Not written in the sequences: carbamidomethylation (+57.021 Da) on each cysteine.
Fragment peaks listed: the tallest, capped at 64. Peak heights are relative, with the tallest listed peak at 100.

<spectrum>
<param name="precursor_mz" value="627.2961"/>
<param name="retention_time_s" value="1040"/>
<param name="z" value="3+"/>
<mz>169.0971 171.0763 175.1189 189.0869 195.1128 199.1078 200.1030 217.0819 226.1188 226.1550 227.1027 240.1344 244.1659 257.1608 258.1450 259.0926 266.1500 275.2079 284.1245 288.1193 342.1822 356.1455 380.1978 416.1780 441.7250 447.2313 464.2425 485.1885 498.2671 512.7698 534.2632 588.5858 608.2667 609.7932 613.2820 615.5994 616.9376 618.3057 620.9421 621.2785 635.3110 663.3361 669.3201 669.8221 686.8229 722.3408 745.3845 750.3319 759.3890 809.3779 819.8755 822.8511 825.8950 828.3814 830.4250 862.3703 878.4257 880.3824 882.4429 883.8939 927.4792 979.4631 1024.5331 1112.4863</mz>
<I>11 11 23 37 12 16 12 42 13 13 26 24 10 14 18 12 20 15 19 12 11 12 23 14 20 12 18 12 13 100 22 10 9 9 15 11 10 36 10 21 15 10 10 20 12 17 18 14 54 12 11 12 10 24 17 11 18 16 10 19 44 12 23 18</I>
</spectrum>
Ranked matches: {"IPEGDKDTGGTSSTSGSGAR": "probable, 90%"}
Elemental formula: C73H122N24O34; Calculated mass: 1878.8555 Da; Precursor mass error: +5.8 ppm; Intensity explained: 10%; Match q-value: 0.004; Source protein: Protein c-Fos (Fosl1, G3I2G1); Residues: 176-195; Neutral mass: 1878.866 Da
Assignments:
  175.1189 y1
  447.2313 y5
  534.2632 y6
  635.3110 y7
  722.3408 y8
  809.3779 y9
  883.8939 y19^2

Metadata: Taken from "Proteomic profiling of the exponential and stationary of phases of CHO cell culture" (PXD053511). Taxon: Cricetulus griseus. Recorded for this sample: strain: CHO-K1GS (non-antibody producing); material: cell pellet; medium: CD FortiCHO with 4 mM L-glutamine; treatment: cycloheximide before harvest; dose: 100 µg/ml for 5 min; time: 96 h (exponential phase). Digestion was done with trypsin. These are HCD spectra acquired on Orbitrap Eclipse.